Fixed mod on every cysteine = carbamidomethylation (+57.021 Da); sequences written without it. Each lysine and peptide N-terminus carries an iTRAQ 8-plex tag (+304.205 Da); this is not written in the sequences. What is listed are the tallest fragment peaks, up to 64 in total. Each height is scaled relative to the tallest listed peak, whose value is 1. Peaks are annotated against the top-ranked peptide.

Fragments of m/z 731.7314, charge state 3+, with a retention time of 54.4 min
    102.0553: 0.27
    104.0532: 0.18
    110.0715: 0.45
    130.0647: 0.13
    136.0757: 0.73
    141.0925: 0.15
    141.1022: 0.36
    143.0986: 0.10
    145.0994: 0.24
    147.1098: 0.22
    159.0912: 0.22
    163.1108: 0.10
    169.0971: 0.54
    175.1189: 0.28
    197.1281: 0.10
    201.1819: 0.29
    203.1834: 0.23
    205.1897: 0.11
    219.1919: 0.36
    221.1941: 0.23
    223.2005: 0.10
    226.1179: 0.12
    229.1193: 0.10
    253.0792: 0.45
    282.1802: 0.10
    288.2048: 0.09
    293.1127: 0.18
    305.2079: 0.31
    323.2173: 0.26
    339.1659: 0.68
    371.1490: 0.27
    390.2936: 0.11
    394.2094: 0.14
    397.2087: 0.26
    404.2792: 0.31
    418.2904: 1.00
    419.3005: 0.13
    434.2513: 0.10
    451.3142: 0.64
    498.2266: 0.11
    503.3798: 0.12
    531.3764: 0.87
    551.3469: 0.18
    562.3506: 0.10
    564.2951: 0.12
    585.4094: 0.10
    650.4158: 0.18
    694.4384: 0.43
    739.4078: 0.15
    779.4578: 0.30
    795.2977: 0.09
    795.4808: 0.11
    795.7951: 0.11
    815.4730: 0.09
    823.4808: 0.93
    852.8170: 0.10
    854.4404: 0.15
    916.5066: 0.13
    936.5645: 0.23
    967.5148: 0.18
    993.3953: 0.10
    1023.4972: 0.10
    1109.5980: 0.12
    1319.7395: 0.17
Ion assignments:
mz,ion
451.3142,y1 +K
739.4078,y3 +CQ
967.5148,y5 +LD
404.2792,b1 +V
551.3469,b2 +F
650.4158,b3 +V
779.4578,b4 +E
562.3506,y2-NH3
1109.5980,b7-H2O
102.0553,imm. E
Proposed peptide: VFVEFNSVLDCQK [90%]
Mods: only the fixed ones; Formula: C85[13C]14H157N23[15N]2O28S; Theoretical neutral mass: 2192.1761 Da; Explained intensity: 15%; Protein: Splicing factor (C7M84_024694, A0A423UB96); Protein positions: 102-114; Residues the ladder does not order: F5-V8, L9-D10, C11-Q12

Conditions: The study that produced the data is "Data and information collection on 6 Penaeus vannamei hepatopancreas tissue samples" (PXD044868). organism=Penaeus vannamei. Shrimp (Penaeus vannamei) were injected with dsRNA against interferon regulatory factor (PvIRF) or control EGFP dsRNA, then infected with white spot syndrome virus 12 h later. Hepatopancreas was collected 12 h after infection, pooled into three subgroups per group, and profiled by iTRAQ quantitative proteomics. Experimental condition: material: hepatopancreas; treatment: white spot syndrome virus infection; time: 12 h post infection. Enzyme: trypsin. Which instrument? Q Exactive HF.